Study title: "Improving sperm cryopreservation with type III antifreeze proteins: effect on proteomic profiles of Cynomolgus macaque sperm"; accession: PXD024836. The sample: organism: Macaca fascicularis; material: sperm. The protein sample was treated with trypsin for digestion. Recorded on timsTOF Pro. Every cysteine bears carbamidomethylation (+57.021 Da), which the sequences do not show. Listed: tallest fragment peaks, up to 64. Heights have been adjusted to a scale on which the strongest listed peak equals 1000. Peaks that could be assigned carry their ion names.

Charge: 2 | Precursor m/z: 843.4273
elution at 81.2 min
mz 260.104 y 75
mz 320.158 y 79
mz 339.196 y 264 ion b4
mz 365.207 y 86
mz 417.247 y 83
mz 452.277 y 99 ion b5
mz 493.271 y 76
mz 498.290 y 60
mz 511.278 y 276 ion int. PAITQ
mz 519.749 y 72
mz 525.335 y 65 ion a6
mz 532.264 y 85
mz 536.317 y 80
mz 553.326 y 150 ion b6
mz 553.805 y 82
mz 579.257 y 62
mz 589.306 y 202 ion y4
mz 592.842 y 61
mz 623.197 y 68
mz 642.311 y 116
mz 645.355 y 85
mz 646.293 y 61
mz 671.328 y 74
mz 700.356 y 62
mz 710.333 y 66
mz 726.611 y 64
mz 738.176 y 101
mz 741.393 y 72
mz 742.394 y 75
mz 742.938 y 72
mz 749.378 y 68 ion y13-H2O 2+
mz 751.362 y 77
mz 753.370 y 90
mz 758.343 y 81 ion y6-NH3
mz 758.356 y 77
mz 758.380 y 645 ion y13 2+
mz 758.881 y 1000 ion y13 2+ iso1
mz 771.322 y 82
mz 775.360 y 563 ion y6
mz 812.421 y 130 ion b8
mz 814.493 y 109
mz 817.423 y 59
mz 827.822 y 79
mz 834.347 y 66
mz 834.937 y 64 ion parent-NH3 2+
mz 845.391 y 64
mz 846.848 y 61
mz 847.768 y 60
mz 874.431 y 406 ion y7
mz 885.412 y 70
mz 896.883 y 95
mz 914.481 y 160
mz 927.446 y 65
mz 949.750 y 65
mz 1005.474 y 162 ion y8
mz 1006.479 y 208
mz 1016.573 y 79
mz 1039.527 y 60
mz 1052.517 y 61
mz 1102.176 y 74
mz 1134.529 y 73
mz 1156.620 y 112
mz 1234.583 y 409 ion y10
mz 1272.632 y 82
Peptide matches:
1) GLPAITQMVGELWDR | very high
Mods: none; Precursor mass error: -12.2 ppm; Intensity explained: 54%; Bond coverage: 8 of 14; Observed mass: 1684.840 Da; Order not shown by the fragments: G1-L2, P3-A4, G10-E11, L12-R15